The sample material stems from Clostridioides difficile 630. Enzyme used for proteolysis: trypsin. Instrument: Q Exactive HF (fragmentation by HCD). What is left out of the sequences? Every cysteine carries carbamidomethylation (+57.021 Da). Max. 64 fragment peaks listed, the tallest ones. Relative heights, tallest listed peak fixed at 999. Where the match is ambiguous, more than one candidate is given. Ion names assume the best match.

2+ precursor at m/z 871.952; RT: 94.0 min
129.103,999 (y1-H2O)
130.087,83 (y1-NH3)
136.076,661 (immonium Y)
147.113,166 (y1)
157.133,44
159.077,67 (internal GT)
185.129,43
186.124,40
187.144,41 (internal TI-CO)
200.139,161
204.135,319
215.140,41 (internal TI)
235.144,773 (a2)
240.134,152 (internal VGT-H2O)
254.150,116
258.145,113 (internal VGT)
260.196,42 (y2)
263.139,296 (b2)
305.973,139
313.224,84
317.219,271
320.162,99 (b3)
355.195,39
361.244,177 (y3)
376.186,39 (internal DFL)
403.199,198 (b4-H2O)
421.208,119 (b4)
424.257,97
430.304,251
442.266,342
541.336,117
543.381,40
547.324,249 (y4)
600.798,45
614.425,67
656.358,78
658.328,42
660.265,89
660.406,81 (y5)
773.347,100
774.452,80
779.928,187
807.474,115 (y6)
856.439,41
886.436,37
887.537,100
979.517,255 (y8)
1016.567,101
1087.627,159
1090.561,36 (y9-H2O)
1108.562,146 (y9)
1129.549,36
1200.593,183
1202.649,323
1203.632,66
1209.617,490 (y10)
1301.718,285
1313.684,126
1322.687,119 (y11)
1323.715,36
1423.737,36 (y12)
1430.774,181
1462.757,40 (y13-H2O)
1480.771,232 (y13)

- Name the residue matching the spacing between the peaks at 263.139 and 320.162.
  Gap 57.023: glycine (G), residue mass 57.021.

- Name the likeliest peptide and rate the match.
  YVGTITEGDFLWTLK - firm, 99%

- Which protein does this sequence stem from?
  CBS domain-containing protein (CD630_13560, Q18BL8), residues 46 to 60.

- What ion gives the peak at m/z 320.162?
  m/z 320.162, ion b3, the first 3 residues (YVG), charge 1+.